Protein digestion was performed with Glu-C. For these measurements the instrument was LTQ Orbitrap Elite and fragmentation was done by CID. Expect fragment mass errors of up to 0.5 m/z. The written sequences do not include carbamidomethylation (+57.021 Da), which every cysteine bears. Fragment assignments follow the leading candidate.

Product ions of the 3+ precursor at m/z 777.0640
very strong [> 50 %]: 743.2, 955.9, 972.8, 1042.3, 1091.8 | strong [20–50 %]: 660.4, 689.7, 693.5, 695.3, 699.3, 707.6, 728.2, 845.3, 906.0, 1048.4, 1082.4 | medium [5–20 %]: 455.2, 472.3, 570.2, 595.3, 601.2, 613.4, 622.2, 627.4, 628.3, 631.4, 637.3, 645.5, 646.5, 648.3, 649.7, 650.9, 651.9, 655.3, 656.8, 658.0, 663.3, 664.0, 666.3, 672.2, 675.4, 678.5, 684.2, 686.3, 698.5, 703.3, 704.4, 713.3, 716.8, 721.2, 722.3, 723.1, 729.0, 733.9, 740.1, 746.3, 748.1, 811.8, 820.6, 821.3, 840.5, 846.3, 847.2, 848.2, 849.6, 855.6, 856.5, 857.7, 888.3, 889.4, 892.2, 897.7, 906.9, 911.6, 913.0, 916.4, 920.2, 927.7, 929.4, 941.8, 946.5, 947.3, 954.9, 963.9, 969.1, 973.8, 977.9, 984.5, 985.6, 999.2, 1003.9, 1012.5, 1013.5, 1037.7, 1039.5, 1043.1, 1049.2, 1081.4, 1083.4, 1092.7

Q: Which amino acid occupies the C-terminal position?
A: Glutamate, symbol E.

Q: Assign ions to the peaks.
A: y18^2+ at 972.8, b5 at 601.2, b10^2+ at 613.4, b11^2+ at 656.8, b15^2+ at 849.6, b16^2+ at 906.0, b17^2+ at 955.9, b18^2+ at 1012.5, b20^2+ at 1091.8, b20^3+ at 728.2

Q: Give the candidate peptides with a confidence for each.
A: [Acetyl]-SQKSQFAYRSSKSIGLVNASE (prob. 99%)

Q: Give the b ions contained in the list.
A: b5, b10, b11, b15, b16, b17, b18 and b20.

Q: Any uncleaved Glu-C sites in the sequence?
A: It has none.

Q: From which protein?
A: Eukaryotic translation initiation factor 2A (SPBC4B4.04, O74965), residues 2 to 22.

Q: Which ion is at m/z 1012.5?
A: The signal at m/z 1012.5 corresponds to b18^2+, namely the first 18 residues (SQKSQFAYRSSKSIGLVN), charge 2+.